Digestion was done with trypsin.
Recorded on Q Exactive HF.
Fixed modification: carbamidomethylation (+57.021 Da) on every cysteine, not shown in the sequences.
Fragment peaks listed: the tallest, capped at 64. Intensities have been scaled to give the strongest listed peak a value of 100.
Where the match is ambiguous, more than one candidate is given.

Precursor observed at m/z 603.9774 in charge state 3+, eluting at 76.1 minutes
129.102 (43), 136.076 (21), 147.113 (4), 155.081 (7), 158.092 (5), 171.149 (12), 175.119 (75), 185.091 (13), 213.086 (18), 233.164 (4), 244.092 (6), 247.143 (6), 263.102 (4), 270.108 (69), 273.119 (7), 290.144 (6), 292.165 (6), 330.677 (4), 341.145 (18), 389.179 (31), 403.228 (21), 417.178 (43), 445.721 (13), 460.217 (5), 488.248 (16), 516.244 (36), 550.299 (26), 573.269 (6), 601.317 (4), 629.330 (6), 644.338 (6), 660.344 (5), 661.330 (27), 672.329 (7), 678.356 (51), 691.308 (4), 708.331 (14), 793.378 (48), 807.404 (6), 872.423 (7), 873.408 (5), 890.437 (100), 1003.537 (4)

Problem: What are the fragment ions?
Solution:
136.076  immonium Y
155.081  int PG
158.092  y1-NH3
175.119  y1
185.091  int PD-CO
213.086  int PD
244.092  int DQ
247.143  int FV
263.102  int DF
270.108  int PGD
273.119  y2-NH3
290.144  y2
292.165  b2
330.677  y5-H2O++
341.145  int PDQ
403.228  y3
417.178  int PGDF
445.721  y7++
516.244  int PGDFV
550.299  y4
629.330  int PGDFVL
660.344  y5-H2O
661.330  y5-NH3
678.356  y5
691.308  b6-NH3
708.331  b6
793.378  y6
807.404  b7
872.423  y7-H2O
873.408  y7-NH3
890.437  y7

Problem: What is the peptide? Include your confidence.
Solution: YKPGDFVLPDQFIDR [firm, 98%]

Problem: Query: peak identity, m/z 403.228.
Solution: m/z 403.228 = y3; the last 3 residues (IDR), charge 1+.

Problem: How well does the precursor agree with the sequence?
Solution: Referenced to the computed m/z of 603.9772, the error is +0.4 ppm.

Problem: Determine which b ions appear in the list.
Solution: b2, b6 and b7.